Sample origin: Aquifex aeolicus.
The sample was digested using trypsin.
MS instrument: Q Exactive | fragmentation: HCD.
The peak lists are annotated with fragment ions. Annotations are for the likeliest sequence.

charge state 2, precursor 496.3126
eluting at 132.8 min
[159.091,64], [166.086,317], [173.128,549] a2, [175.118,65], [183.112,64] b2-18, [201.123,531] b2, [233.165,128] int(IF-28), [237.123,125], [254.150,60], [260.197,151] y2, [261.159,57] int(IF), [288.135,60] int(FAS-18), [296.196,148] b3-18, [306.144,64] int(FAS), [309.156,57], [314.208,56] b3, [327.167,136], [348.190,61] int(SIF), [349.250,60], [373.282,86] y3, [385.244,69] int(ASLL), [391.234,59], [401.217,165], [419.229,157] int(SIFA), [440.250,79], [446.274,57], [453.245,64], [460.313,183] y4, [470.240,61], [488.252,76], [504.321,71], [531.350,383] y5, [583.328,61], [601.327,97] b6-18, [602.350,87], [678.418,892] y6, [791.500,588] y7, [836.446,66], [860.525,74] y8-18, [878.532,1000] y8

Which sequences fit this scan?
ISIFASLLK
Confidence: near certain, 99%
Lower-ranked matches: none

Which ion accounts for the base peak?
It is y8 at m/z 878.532: the last 8 residues (SIFASLLK), charge 1+.

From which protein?
Probable DNA ligase (lig, O67398), residues 134 to 142.

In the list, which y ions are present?
y2, y3, y4, y5, y6, y7 and y8.